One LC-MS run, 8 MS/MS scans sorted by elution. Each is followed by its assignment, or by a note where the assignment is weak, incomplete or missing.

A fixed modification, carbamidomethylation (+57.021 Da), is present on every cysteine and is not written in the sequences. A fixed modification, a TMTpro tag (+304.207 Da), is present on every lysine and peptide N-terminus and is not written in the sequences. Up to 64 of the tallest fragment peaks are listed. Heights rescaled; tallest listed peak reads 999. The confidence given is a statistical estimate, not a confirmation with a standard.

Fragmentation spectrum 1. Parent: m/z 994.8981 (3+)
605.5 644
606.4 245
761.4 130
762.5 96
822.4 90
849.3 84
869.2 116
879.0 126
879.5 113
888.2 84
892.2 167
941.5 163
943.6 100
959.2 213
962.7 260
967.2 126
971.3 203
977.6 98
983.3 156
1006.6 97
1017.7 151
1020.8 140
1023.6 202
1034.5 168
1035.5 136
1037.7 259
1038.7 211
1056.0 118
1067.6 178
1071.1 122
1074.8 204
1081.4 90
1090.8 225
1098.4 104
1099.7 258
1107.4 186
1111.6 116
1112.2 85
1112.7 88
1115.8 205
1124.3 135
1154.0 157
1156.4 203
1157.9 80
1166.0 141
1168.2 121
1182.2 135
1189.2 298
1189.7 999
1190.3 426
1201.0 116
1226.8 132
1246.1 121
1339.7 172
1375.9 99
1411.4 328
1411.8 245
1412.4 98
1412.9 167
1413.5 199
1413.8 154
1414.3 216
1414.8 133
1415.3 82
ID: ASQGISTYLNWYQQKPGK with an M+1 precursor, very low, 25% or ASQGISTYLNWYQ[+0.9840]QKPGK, very low, 10% or ASQGISTYLNWYQQ[+0.9840]KPGK, very low, 5%
Peak assignments for the leading candidate:
605.5 644 y3
606.4 245 y3 M+1
761.4 130 b5
762.5 96 ?
822.4 90 ?
849.3 84 ?
869.2 116 ?
879.0 126 y9²⁺
879.5 113 ?
888.2 84 ?
892.2 167 ?
941.5 163 ?
943.6 100 ?
959.2 213 ?
962.7 260 ?
967.2 126 ?
971.3 203 ?
977.6 98 ?
983.3 156 ?
1006.6 97 ?
1017.7 151 ?
1020.8 140 ?
1023.6 202 ?
1034.5 168 ?
1035.5 136 ?
1037.7 259 y4
1038.7 211 y4 M+1
1056.0 118 ?
1067.6 178 y12²⁺
1071.1 122 ?
1074.8 204 ?
1081.4 90 ?
1090.8 225 ?
1098.4 104 ?
1099.7 258 ?
1107.4 186 ?
1111.6 116 ?
1112.2 85 ?
1112.7 88 ?
1115.8 205 ?
1124.3 135 ?
1154.0 157 ?
1156.4 203 ?
1157.9 80 ?
1166.0 141 ?
1168.2 121 ?
1182.2 135 ?
1189.2 298 b15²⁺
1189.7 999 ?
1190.3 426 ?
1201.0 116 ?
1226.8 132 ?
1246.1 121 ?
1339.7 172 b10
1375.9 99 ?
1411.4 328 ?
1411.8 245 ?
1412.4 98 ?
1412.9 167 ?
1413.5 199 ?
1413.8 154 ?
1414.3 216 ?
1414.8 133 ?
1415.3 82 ?

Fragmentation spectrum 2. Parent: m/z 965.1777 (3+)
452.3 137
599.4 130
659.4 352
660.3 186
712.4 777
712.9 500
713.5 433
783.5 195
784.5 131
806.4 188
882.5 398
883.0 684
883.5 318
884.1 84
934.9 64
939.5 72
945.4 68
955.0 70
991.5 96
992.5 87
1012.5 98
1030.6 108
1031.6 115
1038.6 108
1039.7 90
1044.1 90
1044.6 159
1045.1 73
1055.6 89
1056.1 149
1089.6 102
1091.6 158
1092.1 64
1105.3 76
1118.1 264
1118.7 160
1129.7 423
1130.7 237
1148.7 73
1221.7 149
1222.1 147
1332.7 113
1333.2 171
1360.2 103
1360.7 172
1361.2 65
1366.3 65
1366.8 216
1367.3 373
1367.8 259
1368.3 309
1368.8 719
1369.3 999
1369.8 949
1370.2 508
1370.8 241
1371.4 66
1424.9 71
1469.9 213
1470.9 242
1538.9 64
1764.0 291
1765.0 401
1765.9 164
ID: FFLASCVPGADKGQ[+0.9840]FPNLCR, fairly high, 95%
Calculated mass: 2892.4912 Da
Bonds covered: 10 of 19
Taxon: Macaca mulatta
Peak assignments:
452.3 137 b1
599.4 130 b2
659.4 352 y5
660.3 186 y5 M+1
712.4 777 b3
712.9 500 y9²⁺
713.5 433 ?
783.5 195 b4
784.5 131 ?
806.4 188 y6
882.5 398 ?
883.0 684 y13²⁺
883.5 318 ?
884.1 84 ?
934.9 64 ?
939.5 72 ?
945.4 68 ?
955.0 70 ?
991.5 96 ?
992.5 87 ?
1012.5 98 y15²⁺ or b6-H2O
1030.6 108 b6
1031.6 115 ?
1038.6 108 ?
1039.7 90 ?
1044.1 90 ?
1044.6 159 b14²⁺
1045.1 73 ?
1055.6 89 ?
1056.1 149 y16²⁺
1089.6 102 ?
1091.6 158 y17²⁺
1092.1 64 ?
1105.3 76 ?
1118.1 264 b15²⁺
1118.7 160 ?
1129.7 423 b7
1130.7 237 b7 M+1
1148.7 73 ?
1221.7 149 y19²⁺
1222.1 147 ?
1332.7 113 ?
1333.2 171 ?
1360.2 103 b19²⁺
1360.7 172 ?
1361.2 65 ?
1366.3 65 ?
1366.8 216 ?
1367.3 373 ?
1367.8 259 ?
1368.3 309 ?
1368.8 719 ?
1369.3 999 ?
1369.8 949 ?
1370.2 508 ?
1370.8 241 ?
1371.4 66 ?
1424.9 71 y9
1469.9 213 b11
1470.9 242 b11 M+1
1538.9 64 ?
1764.0 291 ?
1765.0 401 y13
1765.9 164 y13 M+1

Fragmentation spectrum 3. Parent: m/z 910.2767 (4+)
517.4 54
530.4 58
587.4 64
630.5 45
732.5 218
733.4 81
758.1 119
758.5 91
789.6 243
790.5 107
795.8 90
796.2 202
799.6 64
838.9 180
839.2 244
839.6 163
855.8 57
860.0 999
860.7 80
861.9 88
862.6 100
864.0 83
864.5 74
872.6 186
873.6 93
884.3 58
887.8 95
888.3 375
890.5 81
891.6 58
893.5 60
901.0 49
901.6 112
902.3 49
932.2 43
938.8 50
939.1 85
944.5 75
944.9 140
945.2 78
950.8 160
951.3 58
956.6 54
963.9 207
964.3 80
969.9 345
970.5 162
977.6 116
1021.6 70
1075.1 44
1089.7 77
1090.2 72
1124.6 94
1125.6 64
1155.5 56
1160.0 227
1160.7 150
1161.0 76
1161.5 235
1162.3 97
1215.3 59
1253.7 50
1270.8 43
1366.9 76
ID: LVLNQPLQSYHELKLEFSTGPKPS, high, 99%
Calculated mass: 3637.0701 Da
Bonds covered: 13 of 23
Peak assignments:
517.4 54 b2
530.4 58 ?
587.4 64 ?
630.5 45 b3
732.5 218 y4
733.4 81 y4 M+1
758.1 119 ?
758.5 91 b14³⁺
789.6 243 y5
790.5 107 y5 M+1
795.8 90 ?
796.2 202 ?
799.6 64 b11²⁺
838.9 180 ?
839.2 244 ?
839.6 163 ?
855.8 57 ?
860.0 999 ?
860.7 80 ?
861.9 88 ?
862.6 100 ?
864.0 83 b12²⁺
864.5 74 ?
872.6 186 b5
873.6 93 b5 M+1
884.3 58 ?
887.8 95 ?
888.3 375 b17³⁺
890.5 81 y6
891.6 58 y6 M+1
893.5 60 ?
901.0 49 ?
901.6 112 ?
902.3 49 ?
932.2 43 ?
938.8 50 ?
939.1 85 ?
944.5 75 ?
944.9 140 ?
945.2 78 ?
950.8 160 b19³⁺
951.3 58 ?
956.6 54 y12²⁺
963.9 207 ?
964.3 80 ?
969.9 345 b20³⁺
970.5 162 ?
977.6 116 y7
1021.6 70 ?
1075.1 44 ?
1089.7 77 y14²⁺
1090.2 72 ?
1124.6 94 y8
1125.6 64 y8 M+1
1155.5 56 ?
1160.0 227 ?
1160.7 150 ?
1161.0 76 ?
1161.5 235 ?
1162.3 97 ?
1215.3 59 ?
1253.7 50 y9
1270.8 43 ?
1366.9 76 y10

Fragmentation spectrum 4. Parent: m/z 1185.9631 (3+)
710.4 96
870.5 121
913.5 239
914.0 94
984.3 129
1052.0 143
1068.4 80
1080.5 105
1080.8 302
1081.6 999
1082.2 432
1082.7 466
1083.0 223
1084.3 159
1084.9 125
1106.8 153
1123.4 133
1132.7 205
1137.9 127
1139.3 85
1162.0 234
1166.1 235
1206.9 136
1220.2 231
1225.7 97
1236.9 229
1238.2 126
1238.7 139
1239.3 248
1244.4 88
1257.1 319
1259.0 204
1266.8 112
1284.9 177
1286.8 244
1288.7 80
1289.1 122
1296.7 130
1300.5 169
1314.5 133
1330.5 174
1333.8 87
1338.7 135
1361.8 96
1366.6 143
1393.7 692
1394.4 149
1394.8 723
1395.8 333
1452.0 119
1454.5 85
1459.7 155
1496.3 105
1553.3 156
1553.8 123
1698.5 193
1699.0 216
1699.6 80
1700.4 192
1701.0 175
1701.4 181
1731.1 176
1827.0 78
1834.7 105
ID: NINNCWFLSYIKPSEPICGSDK with an M+1 precursor, fairly high, 95%
Calculated mass: 3553.8519 Da
Bonds covered: 10 of 21
Peak assignments:
710.4 96 y4
870.5 121 y5
913.5 239 y11²⁺
914.0 94 ?
984.3 129 ?
1052.0 143 y13²⁺
1068.4 80 ?
1080.5 105 ?
1080.8 302 y7
1081.6 999 b12²⁺
1082.2 432 ?
1082.7 466 ?
1083.0 223 ?
1084.3 159 ?
1084.9 125 ?
1106.8 153 ?
1123.4 133 ?
1132.7 205 ?
1137.9 127 ?
1139.3 85 ?
1162.0 234 ?
1166.1 235 ?
1206.9 136 ?
1220.2 231 ?
1225.7 97 y16²⁺ or a7
1236.9 229 ?
1238.2 126 b15²⁺
1238.7 139 ?
1239.3 248 ?
1244.4 88 ?
1257.1 319 ?
1259.0 204 ?
1266.8 112 ?
1284.9 177 ?
1286.8 244 b16²⁺
1288.7 80 ?
1289.1 122 ?
1296.7 130 y9
1300.5 169 ?
1314.5 133 ?
1330.5 174 ?
1333.8 87 ?
1338.7 135 a8
1361.8 96 ?
1366.6 143 b8
1393.7 692 y10
1394.4 149 ?
1394.8 723 ?
1395.8 333 ?
1452.0 119 b19²⁺
1454.5 85 ?
1459.7 155 ?
1496.3 105 ?
1553.3 156 ?
1553.8 123 ?
1698.5 193 ?
1699.0 216 ?
1699.6 80 ?
1700.4 192 ?
1701.0 175 ?
1701.4 181 ?
1731.1 176 ?
1827.0 78 ?
1834.7 105 ?

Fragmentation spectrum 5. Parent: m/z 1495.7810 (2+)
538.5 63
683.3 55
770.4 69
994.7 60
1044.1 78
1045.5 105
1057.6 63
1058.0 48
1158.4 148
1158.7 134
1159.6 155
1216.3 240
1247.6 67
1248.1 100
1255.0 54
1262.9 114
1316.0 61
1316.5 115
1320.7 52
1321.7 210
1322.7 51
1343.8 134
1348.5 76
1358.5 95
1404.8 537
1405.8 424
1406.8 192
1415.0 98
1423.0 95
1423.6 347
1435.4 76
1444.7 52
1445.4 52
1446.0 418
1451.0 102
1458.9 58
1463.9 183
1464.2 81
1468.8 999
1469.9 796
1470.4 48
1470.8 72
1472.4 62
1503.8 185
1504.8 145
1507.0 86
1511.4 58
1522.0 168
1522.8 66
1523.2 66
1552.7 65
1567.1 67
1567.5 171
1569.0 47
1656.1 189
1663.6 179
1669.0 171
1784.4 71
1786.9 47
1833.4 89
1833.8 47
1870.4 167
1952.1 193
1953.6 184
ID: AFCSFQIYTVPWQGTM[+15.9949]TLSK with an M+1 precursor, fairly high, 90%
Calculated mass: 2988.5375 Da
Bonds covered: 9 of 19
Peak assignments:
538.5 63 y2
683.3 55 b3
770.4 69 b4
994.7 60 ?
1044.1 78 ?
1045.5 105 b6
1057.6 63 y7
1058.0 48 ?
1158.4 148 b7
1158.7 134 ?
1159.6 155 ?
1216.3 240 ?
1247.6 67 ?
1248.1 100 ?
1255.0 54 ?
1262.9 114 ?
1316.0 61 ?
1316.5 115 ?
1320.7 52 ?
1321.7 210 b8
1322.7 51 b8 M+1
1343.8 134 ?
1348.5 76 ?
1358.5 95 ?
1404.8 537 b9-H2O
1405.8 424 b9-H2O M+1
1406.8 192 ?
1415.0 98 ?
1423.0 95 b9
1423.6 347 ?
1435.4 76 ?
1444.7 52 ?
1445.4 52 ?
1446.0 418 ?
1451.0 102 ?
1458.9 58 ?
1463.9 183 ?
1464.2 81 ?
1468.8 999 y10
1469.9 796 y10 M+1
1470.4 48 ?
1470.8 72 ?
1472.4 62 ?
1503.8 185 b10-H2O
1504.8 145 ?
1507.0 86 ?
1511.4 58 ?
1522.0 168 b10
1522.8 66 b10 M+1
1523.2 66 ?
1552.7 65 ?
1567.1 67 ?
1567.5 171 ?
1569.0 47 ?
1656.1 189 ?
1663.6 179 ?
1669.0 171 y12
1784.4 71 ?
1786.9 47 b12-H2O
1833.4 89 ?
1833.8 47 ?
1870.4 167 ?
1952.1 193 ?
1953.6 184 ?

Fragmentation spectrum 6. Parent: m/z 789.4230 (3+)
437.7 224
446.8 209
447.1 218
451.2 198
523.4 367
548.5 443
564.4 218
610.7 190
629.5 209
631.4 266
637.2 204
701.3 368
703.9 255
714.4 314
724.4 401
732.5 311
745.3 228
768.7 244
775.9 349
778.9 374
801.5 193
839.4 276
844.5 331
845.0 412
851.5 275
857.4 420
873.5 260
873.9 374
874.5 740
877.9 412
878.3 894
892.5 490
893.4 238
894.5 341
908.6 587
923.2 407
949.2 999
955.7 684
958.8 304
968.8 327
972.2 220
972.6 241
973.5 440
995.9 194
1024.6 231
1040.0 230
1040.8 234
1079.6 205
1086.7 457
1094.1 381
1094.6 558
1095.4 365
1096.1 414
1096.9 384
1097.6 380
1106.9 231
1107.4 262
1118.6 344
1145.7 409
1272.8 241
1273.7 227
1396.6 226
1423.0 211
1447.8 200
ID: LNSLCMAWLVDHVYAIR[+0.9840], medium, 75%
Peak assignments:
437.7 224 y7²⁺
446.8 209 b5²⁺
447.1 218 ?
451.2 198 ?
523.4 367 y4
548.5 443 ?
564.4 218 ?
610.7 190 ?
629.5 209 ?
631.4 266 ?
637.2 204 y10²⁺
701.3 368 ?
703.9 255 ?
714.4 314 ?
724.4 401 ?
732.5 311 b4
745.3 228 ?
768.7 244 ?
775.9 349 ?
778.9 374 ?
801.5 193 ?
839.4 276 ?
844.5 331 ?
845.0 412 ?
851.5 275 ?
857.4 420 ?
873.5 260 ?
873.9 374 ?
874.5 740 y7
877.9 412 ?
878.3 894 ?
892.5 490 b5
893.4 238 b5 M+1
894.5 341 ?
908.6 587 ?
923.2 407 ?
949.2 999 ?
955.7 684 ?
958.8 304 ?
968.8 327 ?
972.2 220 ?
972.6 241 ?
973.5 440 y8
995.9 194 ?
1024.6 231 ?
1040.0 230 b15²⁺
1040.8 234 ?
1079.6 205 ?
1086.7 457 y9
1094.1 381 ?
1094.6 558 b7
1095.4 365 b7 M+1
1096.1 414 b16²⁺
1096.9 384 ?
1097.6 380 ?
1106.9 231 ?
1107.4 262 ?
1118.6 344 ?
1145.7 409 ?
1272.8 241 y10
1273.7 227 y10 M+1
1396.6 226 ?
1423.0 211 ?
1447.8 200 ?

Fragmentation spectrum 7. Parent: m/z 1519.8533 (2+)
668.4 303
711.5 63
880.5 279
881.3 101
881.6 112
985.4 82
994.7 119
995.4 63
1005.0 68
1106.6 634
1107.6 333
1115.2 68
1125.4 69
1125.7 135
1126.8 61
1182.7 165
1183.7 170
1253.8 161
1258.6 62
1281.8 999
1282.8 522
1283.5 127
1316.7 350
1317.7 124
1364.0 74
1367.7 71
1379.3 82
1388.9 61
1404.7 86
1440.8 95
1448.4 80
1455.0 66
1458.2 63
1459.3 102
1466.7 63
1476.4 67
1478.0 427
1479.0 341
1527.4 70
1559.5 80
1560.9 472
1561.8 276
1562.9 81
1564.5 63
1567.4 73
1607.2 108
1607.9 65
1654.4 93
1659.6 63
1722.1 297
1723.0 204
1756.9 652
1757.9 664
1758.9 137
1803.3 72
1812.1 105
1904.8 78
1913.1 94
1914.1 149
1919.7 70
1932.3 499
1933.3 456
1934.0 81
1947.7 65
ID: AVVHGILMGVPVPFPIPEPDGCK with an M+1 precursor, high, 99%
Calculated mass: 3036.6790 Da
Bonds covered: 11 of 22
Peak assignments:
668.4 303 y3
711.5 63 b4
880.5 279 y5
881.3 101 ?
881.6 112 b6
985.4 82 ?
994.7 119 b7
995.4 63 ?
1005.0 68 ?
1106.6 634 y7
1107.6 333 y7 M+1
1115.2 68 ?
1125.4 69 ?
1125.7 135 b8
1126.8 61 b8 M+1
1182.7 165 b9
1183.7 170 ?
1253.8 161 a10
1258.6 62 ?
1281.8 999 b10
1282.8 522 b10 M+1
1283.5 127 ?
1316.7 350 y9
1317.7 124 y9 M+1
1364.0 74 ?
1367.7 71 ?
1379.3 82 ?
1388.9 61 ?
1404.7 86 ?
1440.8 95 ?
1448.4 80 ?
1455.0 66 ?
1458.2 63 ?
1459.3 102 ?
1466.7 63 ?
1476.4 67 ?
1478.0 427 b12
1479.0 341 b12 M+1
1527.4 70 ?
1559.5 80 ?
1560.9 472 y11
1561.8 276 y11 M+1
1562.9 81 ?
1564.5 63 ?
1567.4 73 ?
1607.2 108 ?
1607.9 65 ?
1654.4 93 ?
1659.6 63 ?
1722.1 297 b14
1723.0 204 b14 M+1
1756.9 652 y13
1757.9 664 y13 M+1
1758.9 137 ?
1803.3 72 ?
1812.1 105 ?
1904.8 78 ?
1913.1 94 y15
1914.1 149 b16-H2O
1919.7 70 ?
1932.3 499 b16
1933.3 456 b16 M+1
1934.0 81 ?
1947.7 65 ?

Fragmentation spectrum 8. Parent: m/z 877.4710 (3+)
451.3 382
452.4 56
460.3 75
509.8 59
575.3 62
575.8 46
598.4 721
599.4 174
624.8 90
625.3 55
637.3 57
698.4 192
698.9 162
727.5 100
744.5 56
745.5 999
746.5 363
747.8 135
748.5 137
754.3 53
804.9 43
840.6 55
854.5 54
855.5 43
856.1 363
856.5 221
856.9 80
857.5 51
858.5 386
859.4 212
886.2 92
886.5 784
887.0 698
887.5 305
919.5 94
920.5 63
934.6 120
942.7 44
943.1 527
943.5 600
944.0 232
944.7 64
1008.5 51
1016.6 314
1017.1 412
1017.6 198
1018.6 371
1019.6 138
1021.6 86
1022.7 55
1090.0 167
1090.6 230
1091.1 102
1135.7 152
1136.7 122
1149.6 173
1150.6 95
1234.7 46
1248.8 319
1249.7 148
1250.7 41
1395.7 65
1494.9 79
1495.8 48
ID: NLDSNAVMVM[+15.9949]VNYIFFK with an M+1 precursor, medium, 70% or NLDSNAVMVM[+15.9949]VN[+0.9840]YIFFK, very low, 15%
Peak assignments for the leading candidate:
451.3 382 y1
452.4 56 y1 M+1
460.3 75 ?
509.8 59 b7²⁺
575.3 62 b8²⁺
575.8 46 ?
598.4 721 y2
599.4 174 y2 M+1
624.8 90 b9²⁺
625.3 55 ?
637.3 57 ?
698.4 192 b10²⁺
698.9 162 ?
727.5 100 y3-H2O
744.5 56 ?
745.5 999 y3
746.5 363 y3 M+1
747.8 135 b11²⁺
748.5 137 ?
754.3 53 ?
804.9 43 b12²⁺
840.6 55 y4-H2O
854.5 54 ?
855.5 43 ?
856.1 363 y11²⁺
856.5 221 ?
856.9 80 ?
857.5 51 ?
858.5 386 y4
859.4 212 y4 M+1
886.2 92 ?
886.5 784 b13²⁺
887.0 698 ?
887.5 305 ?
919.5 94 b6
920.5 63 b6 M+1
934.6 120 ?
942.7 44 ?
943.1 527 b14²⁺
943.5 600 ?
944.0 232 ?
944.7 64 ?
1008.5 51 ?
1016.6 314 b15²⁺
1017.1 412 ?
1017.6 198 ?
1018.6 371 b7
1019.6 138 b7 M+1
1021.6 86 y5
1022.7 55 y5 M+1
1090.0 167 b16²⁺
1090.6 230 ?
1091.1 102 ?
1135.7 152 y6
1136.7 122 y6 M+1
1149.6 173 b8
1150.6 95 b8 M+1
1234.7 46 y7
1248.8 319 b9
1249.7 148 b9 M+1
1250.7 41 ?
1395.7 65 b10
1494.9 79 b11
1495.8 48 b11 M+1

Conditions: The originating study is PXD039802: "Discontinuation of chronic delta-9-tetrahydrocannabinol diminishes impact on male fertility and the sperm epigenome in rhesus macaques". Sampled organism(s): Macaca mulatta. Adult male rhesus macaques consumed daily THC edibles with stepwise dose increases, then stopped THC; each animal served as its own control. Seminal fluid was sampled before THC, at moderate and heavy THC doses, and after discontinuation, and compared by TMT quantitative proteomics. The sample: run type: fraction series; material: seminal fluid; mixed conditions: pre-THC, moderate THC, heavy THC and post-discontinuation samples plus pooled reference. Proteins were subjected to digestion with trypsin. Note that the instrument was Orbitrap Fusion. Low-resolution MS/MS; allow 0.5 m/z on fragment masses.